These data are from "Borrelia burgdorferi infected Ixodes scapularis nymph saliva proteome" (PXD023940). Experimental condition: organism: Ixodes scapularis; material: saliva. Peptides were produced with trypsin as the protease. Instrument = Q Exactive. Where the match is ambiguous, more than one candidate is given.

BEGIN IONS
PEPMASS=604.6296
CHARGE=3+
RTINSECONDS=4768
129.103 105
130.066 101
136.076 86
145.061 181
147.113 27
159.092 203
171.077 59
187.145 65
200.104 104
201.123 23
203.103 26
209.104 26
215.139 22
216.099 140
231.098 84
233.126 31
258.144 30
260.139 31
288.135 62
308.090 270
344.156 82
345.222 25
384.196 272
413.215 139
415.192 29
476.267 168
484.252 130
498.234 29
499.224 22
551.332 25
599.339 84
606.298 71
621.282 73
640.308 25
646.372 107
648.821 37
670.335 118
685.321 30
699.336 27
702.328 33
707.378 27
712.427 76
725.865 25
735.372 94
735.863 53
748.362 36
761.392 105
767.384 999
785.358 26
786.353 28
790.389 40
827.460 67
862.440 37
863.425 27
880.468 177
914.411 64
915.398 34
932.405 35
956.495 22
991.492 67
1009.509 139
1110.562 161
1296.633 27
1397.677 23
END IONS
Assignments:
y1 147.11
y3 413.22
y4 484.25
y5 670.34
y6 767.38
y6(2+) 384.20
y7 880.47
y8 1009.51
y9 1110.56
y10 1296.63
y10(2+) 648.82
y11 1397.68
y11(2+) 699.34
b2 145.06
b3 216.10
b4 344.16
b5 415.19
b7 702.33
b9 932.41
y1-18 129.10
y2-18 258.14
y2-17(2+) 130.07
y8-18 991.49
y10-17(2+) 640.31
y12-18(2+) 725.87
y13-17(2+) 790.39
b6-18 498.23
b6-17 499.22
b8-18 785.36
b8-17 786.35
b9-18 914.41
b9-17 915.40
int. AQ 200.10
int. TE-28 203.10
int. AH 209.10
int. TE 231.10
int. TW-28 260.14
int. TW 288.14
int. PWAHE 621.28
Imm-W 159.09
Candidate: SGAQATWTELPWAHEK - very strong
Formula: C82H118N22O25; Precursor error: +1.7 ppm; Bond coverage: 13 of 15; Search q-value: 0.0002; From protein: Hemopexin (TRIM3, G1TVS4); Protein positions: 385-400; Protein's organism: Oryctolagus cuniculus